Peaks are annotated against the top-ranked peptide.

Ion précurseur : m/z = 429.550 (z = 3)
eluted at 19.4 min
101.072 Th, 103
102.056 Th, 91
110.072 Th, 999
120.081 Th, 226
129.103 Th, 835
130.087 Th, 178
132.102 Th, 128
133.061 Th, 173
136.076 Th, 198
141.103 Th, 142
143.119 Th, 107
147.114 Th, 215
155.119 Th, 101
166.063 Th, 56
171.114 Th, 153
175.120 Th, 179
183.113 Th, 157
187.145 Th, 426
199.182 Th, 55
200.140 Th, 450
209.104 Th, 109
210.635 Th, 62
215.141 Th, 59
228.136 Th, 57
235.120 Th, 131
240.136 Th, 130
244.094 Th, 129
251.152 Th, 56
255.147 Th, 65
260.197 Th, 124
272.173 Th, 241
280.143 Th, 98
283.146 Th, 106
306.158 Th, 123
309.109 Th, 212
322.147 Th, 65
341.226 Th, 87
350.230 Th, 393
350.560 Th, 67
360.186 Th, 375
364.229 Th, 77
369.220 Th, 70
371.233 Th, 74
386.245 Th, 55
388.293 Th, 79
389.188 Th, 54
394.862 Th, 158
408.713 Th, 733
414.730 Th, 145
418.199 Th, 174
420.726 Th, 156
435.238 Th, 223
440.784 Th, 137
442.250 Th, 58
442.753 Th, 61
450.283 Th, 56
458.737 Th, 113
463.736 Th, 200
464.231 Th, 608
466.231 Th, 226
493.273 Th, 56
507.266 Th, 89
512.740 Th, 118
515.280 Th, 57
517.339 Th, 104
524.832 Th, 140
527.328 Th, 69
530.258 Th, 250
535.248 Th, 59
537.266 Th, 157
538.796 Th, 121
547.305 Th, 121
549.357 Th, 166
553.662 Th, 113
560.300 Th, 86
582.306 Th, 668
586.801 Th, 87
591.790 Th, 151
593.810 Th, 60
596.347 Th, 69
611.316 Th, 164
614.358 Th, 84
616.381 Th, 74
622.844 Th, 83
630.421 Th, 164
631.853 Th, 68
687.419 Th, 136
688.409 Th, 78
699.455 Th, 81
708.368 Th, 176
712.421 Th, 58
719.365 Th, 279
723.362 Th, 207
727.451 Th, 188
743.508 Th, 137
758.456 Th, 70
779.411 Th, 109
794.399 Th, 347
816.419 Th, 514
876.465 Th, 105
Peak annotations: y1 (175.120), y2 (272.173), y3 (435.238), y4 (582.306), y5 (719.365), y5^2 (360.186), y6 (816.419), y6^2 (408.713), y8^2 (530.258), y9^2 (586.801), b2 (228.136), y2-NH3 (255.147), y4-NH3^2 (283.146), y7-NH3^2 (464.231), a2 (200.140), immonium Q (101.072), immonium H (110.072), immonium F (120.081), immonium Y (136.076)
Top hit: NLDQPHFYPR, probability 0.99
Elemental formula: C59H83N17O16
Intensity explained: 37%
Protein match: 5-methylthioadenosine/S-adenosylhomocysteine deaminase (mtaD, A0A1M6EJ89)
Position in protein: 368-377
Cleavage: one end was not made by the enzyme

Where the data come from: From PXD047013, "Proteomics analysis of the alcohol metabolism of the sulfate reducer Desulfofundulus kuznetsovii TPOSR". The sample comes from Desulfofundulus sp. TPOSR. Conditions of this sample: strain: TPOSR (DSM 110707); genome: GCF_011393055.1; material: cells; treatment: lactate (20 mM) as electron donor; time: mid-exponential phase. Digested with trypsin. Mass spectrometer Orbitrap Exploris 480, fragmentation HCD.